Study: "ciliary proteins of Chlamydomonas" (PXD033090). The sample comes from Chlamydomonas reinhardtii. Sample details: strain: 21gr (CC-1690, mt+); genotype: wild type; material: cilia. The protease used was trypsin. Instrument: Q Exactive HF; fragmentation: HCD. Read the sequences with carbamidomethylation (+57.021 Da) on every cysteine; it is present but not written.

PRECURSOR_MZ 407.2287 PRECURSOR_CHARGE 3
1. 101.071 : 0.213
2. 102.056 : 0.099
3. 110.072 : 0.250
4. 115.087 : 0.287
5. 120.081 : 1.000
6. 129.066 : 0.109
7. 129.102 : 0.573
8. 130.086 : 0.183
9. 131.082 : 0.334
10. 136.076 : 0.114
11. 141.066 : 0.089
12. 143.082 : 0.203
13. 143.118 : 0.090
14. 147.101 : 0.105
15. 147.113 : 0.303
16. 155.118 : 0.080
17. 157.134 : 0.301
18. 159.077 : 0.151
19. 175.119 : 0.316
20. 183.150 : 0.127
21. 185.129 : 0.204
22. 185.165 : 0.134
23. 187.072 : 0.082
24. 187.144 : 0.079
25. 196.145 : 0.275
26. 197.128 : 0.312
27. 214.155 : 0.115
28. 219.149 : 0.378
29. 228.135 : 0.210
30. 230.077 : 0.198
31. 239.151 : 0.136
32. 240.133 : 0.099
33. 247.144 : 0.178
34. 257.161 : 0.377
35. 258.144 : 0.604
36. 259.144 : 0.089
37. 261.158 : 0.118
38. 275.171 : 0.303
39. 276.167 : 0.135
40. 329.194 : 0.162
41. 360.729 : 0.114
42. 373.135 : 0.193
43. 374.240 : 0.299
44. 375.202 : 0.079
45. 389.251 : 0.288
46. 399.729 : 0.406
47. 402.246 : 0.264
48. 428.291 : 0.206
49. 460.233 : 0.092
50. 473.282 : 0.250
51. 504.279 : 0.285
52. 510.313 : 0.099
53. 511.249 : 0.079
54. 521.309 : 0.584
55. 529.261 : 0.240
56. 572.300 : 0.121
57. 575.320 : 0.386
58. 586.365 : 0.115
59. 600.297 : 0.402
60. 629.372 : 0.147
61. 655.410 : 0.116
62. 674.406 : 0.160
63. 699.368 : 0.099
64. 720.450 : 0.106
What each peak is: 101.071 [immonium Q] | 102.056 [immonium E] | 120.081 [immonium F] | 129.102 [y(1)-H2O] | 130.086 [y(1)-NH3] | 147.113 [y(1)] | 257.161 [y(2)-H2O] | 258.144 [y(2)-NH3] | 261.158 [y(4)²⁺] | 275.171 [y(2)] | 373.135 [internal-EGDA] | 374.240 [y(3)] | 375.202 [internal-FVQ] | 504.279 [y(4)-NH3] | 511.249 [b(5)-H2O] | 521.309 [y(4)] | 529.261 [b(5)] | 572.300 [a(6)] | 600.297 [b(6)] | 699.368 [b(7)]
ID: KVEGDAVFVQK
Confidence in the match: confident
Alternatives: nothing close
Elemental formula: C55H90N14O17; Precursor error: +2.8 ppm; Explained intensity: 43%; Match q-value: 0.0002